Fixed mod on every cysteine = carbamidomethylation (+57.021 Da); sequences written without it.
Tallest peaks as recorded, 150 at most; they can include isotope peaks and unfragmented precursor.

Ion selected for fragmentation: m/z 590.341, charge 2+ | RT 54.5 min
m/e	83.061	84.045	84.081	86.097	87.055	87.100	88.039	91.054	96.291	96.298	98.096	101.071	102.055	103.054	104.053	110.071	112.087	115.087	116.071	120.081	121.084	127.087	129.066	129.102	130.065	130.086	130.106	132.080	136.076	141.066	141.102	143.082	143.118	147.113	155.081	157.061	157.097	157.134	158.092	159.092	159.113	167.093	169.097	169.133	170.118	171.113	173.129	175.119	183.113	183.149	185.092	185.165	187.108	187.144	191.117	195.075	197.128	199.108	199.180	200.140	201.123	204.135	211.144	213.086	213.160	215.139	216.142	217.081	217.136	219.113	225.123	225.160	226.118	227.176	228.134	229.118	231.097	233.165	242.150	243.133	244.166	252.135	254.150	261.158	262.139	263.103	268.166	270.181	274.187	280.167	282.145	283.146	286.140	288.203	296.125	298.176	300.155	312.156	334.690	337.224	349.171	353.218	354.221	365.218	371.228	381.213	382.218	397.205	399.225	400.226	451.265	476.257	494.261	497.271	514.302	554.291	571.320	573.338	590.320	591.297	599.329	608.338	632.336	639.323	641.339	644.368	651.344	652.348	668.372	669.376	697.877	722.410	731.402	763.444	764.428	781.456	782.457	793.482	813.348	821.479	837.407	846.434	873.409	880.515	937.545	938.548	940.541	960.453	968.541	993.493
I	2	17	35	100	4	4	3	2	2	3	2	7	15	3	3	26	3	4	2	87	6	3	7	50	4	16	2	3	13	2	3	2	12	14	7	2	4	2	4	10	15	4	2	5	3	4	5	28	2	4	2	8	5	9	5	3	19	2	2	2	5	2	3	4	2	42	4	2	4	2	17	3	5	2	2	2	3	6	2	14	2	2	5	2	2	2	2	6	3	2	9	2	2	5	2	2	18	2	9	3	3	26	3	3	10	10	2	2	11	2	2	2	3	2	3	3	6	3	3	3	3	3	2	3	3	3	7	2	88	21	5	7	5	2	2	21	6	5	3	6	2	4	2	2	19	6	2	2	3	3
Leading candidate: EIGVIPGPLER
Assignment confidence: very strong
PTMs: none | Theoretical neutral mass: 1178.6659 Da | From protein: HTH-type transcriptional repressor PurR (purR, P0ACP8) | Position in protein: 180-190 | Organism: Escherichia coli
Fragment matches:
imm. L/I: 86.097
y6: 668.372
int GV-CO: 129.102
a2: 215.139
y1: 175.119
y6 isotope: 669.376
y7: 781.456
y9: 937.545
b3: 300.155
b2-H2O: 225.123
imm. E-H2O: 84.045
a1: 102.055
b2: 243.133
int IG-CO: 143.118
b4: 399.225
a4: 371.228
b4-H2O: 381.213
y6^2: 334.690
b3-H2O: 282.145
int VI-CO: 185.165
int PG: 155.081
y6-NH3: 651.344
y5: 571.320
y9 isotope: 938.548
int IGV: 270.181
y7 isotope: 782.457
int IG: 171.113
int GV: 157.097
imm. L/I isotope: 87.100
y1-NH3: 158.092
int IP-CO: 183.149
a2 isotope: 216.142
y4: 514.302
int IP: 211.144
imm. R-NH3: 112.087
int PGPLE: 494.261
int PG-CO: 127.087
y5-NH3: 554.291
int IPGP: 365.218
y8: 880.515
int GV-CO isotope: 130.106
y4-NH3: 497.271
int IPG: 268.166
int PGP: 252.135
b4 isotope: 400.226
int GPLE: 397.205
int VI: 213.160
b3-H2O isotope: 283.146
y7-NH3: 764.428
y6-NH3 isotope: 652.348
b4-H2O isotope: 382.218

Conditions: Derived from Escherichia coli. For digestion, trypsin was used. Run on Q Exactive, fragmented with HCD.